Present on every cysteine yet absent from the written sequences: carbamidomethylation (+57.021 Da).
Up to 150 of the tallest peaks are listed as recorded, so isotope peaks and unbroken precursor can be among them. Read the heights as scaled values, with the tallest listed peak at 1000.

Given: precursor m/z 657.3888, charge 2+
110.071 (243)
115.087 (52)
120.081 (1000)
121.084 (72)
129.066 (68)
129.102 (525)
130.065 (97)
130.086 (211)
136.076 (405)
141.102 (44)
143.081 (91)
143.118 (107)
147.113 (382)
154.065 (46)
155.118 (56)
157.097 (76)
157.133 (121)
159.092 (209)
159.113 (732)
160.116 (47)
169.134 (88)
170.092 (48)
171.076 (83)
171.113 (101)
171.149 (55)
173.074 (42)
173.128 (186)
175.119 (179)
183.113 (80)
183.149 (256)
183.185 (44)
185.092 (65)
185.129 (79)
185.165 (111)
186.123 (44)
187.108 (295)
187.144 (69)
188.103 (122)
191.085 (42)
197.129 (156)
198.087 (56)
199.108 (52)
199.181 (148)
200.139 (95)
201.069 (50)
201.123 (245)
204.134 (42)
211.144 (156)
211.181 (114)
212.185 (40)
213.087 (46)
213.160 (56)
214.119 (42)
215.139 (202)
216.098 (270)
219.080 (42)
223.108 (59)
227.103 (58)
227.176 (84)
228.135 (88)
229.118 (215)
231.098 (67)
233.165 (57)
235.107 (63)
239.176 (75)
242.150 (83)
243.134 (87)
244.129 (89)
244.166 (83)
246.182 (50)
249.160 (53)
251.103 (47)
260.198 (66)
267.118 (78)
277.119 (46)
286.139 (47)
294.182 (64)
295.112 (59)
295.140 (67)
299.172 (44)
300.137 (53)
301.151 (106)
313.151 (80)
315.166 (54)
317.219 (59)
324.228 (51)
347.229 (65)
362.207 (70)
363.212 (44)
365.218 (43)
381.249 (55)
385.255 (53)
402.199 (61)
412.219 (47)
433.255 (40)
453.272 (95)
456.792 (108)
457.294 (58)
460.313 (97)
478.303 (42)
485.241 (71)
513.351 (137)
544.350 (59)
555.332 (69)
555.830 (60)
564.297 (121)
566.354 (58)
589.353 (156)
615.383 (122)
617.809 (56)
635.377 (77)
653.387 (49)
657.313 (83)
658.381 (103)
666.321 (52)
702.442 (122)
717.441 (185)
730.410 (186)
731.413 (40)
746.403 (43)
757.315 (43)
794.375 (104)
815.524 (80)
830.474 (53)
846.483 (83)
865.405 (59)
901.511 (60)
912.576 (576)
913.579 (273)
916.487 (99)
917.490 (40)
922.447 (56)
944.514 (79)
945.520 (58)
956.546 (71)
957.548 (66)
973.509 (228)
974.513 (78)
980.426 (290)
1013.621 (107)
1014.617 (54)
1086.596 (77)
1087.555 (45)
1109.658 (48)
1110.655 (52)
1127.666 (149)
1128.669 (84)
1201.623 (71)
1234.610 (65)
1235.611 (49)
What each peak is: y1-H2O 129.102, y1-NH3 130.086, y1 147.113, a2 159.113, a2 iso1 160.116, b2 187.108, y2 260.198, int. NTP-H2O 295.140, b3 301.151, int. NTP 313.151, int. VNT 315.166, int. PLI 324.228, y3 347.229, b4 402.199, int. VNTP 412.219, int. PLIE 453.272, y8^2+ 456.792, y8^2+ iso1 457.294, y4 460.313, y10-H2O^2+ 555.332, y10-H2O^2+ iso1 555.830, int. PLIEL 566.354, y5 589.353, int. PLIELS 653.387, y6 702.442, y7 815.524, y8 912.576, y8 iso1 913.579, y9 1013.621, y9 iso1 1014.617, y10-H2O 1109.658, y10-H2O iso1 1110.655, y10 1127.666, y10 iso1 1128.669
Top hit: SVNTPLIELSIK (high)
Modifications: none | Formula: C59H104N14O19 | Calculated mass: 1312.7602 Da | Mass error: +2.2 ppm | Backbone bonds with an ion: 10 of 11 | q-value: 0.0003 | Observed mass: 1312.763 Da

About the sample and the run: The proteins were cleaved with trypsin. Instrument: Orbitrap Exploris 480, HCD.